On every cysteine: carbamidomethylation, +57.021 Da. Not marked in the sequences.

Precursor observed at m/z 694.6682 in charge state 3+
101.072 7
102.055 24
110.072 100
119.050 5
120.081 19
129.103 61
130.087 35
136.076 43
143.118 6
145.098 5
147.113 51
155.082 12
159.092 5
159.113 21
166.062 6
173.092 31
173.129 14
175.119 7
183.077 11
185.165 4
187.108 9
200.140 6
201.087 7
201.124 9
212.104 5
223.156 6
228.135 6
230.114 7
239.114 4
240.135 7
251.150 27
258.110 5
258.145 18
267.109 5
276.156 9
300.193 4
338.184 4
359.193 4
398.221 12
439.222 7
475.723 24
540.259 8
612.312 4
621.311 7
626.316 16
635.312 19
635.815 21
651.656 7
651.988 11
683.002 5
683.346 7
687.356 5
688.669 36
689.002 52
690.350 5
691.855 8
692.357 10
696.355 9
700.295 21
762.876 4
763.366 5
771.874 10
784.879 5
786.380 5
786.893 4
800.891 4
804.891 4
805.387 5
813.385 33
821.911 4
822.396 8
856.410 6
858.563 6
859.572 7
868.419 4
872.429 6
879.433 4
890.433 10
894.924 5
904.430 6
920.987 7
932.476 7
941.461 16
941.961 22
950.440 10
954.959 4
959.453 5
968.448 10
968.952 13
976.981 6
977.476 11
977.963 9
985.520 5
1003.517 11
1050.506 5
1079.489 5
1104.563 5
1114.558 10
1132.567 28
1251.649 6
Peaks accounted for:
* 102.055 = a1
* 110.072 = H immonium
* 129.103 = y1-H2O
* 130.087 = y1-NH3
* 136.076 = Y immonium
* 147.113 = y1
* 173.092 = a2
* 183.077 = b2-H2O
* 201.087 = b2
* 223.156 = internal HL-CO
* 230.114 = a3
* 239.114 = internal EH-CO
* 251.150 = internal HL
* 258.110 = b3
* 258.145 = y2-H2O
* 267.109 = internal EH
* 276.156 = y2
* 439.222 = y3
* 475.723 = y7(2+)
* 540.259 = y4
* 626.316 = b11-H2O(2+)
* 635.312 = b11(2+)
* 635.815 = b11(2+) M+1
* 651.656 = y16(3+)
* 651.988 = y16(3+) M+1
* 683.346 = b12-NH3(2+)
* 688.669 = p-H2O(3+)
* 689.002 = p-NH3(3+)
* 690.350 = b6
* 691.855 = b12(2+)
* 692.357 = b12(2+) M+1
* 700.295 = y5
* 762.876 = b13-H2O(2+)
* 763.366 = b13-NH3(2+)
* 771.874 = b13(2+)
* 813.385 = y6
* 822.396 = b14(2+)
* 856.410 = y13(2+)
* 872.429 = b8-H2O
* 890.433 = b8
* 894.924 = b15-H2O(2+)
* 904.430 = y14-NH3(2+)
* 941.461 = y15(2+)
* 941.961 = y15(2+) M+1
* 950.440 = y7
* 959.453 = b16-H2O(2+)
* 968.448 = b16(2+)
* 968.952 = b16(2+) M+1
* 976.981 = y16(2+)
* 977.476 = y16(2+) M+1
* 985.520 = b9-H2O
* 1003.517 = b9
* 1079.489 = y8
* 1104.563 = a10
* 1114.558 = b10-H2O
* 1132.567 = b10
Peptide: EAGLYREALEHLCTYEK
How sure: 0.99
Modifications: only the fixed ones
Theoretical neutral mass: 2080.9888 Da
Cleavages seen: 14 of 16
Protein's organism: Homo sapiens
Neutral mass: 2080.983 Da
Stretches of unproven order: Y5-R6, E7-A8

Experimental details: Material from Homo sapiens was analysed. Conditions of this sample: material: cells; extract: HLA class I bound peptides (immunoprecipitation); fraction: SCX fraction 3. Method used for fragmentation: HCD.